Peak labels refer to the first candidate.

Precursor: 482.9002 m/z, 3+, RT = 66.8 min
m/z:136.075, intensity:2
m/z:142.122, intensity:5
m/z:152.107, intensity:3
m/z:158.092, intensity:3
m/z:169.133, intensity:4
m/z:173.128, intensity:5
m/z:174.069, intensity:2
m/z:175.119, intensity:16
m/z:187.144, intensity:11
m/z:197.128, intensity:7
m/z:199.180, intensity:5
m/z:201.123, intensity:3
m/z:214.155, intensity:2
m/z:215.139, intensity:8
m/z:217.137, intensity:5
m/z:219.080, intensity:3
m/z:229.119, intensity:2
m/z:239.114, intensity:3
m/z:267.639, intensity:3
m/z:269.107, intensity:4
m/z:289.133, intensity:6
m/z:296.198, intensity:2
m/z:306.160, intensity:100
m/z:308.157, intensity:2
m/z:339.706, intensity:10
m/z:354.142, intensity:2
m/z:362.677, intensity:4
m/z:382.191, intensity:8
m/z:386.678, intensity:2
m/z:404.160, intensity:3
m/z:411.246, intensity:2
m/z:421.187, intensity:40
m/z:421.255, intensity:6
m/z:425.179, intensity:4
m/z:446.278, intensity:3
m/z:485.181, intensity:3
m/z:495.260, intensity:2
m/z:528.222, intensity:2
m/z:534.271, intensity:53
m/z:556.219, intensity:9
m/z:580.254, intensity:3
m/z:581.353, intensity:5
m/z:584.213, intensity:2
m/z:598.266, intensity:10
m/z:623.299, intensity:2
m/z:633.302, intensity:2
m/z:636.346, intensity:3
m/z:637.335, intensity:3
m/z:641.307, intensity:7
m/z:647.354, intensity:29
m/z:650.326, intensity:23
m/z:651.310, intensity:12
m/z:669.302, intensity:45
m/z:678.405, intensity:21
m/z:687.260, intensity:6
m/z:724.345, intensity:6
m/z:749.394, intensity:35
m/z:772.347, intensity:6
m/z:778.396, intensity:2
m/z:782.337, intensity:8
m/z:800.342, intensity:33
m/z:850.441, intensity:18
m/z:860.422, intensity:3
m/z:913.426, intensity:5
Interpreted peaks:
y(1) 175.119
y(2) 306.160
y(3) 421.187
y(4) 534.271
y(4)(2+) 267.639
y(5) 647.354
y(6) 778.396
b(3) 382.191
b(5) 598.266
b(6) 669.302
b(7) 800.342
b(8) 913.426
y(1)-17 158.092
y(2)-17 289.133
y(3)-17 404.160
b(5)-18 580.254
b(7)-18 782.337
a(2) 217.137
a(6) 641.307
a(7) 772.347
ID-28 internal 201.123
ID internal 229.119
HT internal 239.114
MH internal 269.107
HTD internal 354.142
HTDA internal 425.179
MHTD internal 485.181
Matches:
1. IMHTDAMIIDMR | high, 99%
Modifications: none
Elemental formula: C60H103N17O18S3
Precursor error: -2.9 ppm
Cleavages seen: 8 of 11

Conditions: Origin (species): Homo sapiens. Proteins were subjected to digestion with trypsin. The mass spectrometer was Orbitrap Fusion Lumos.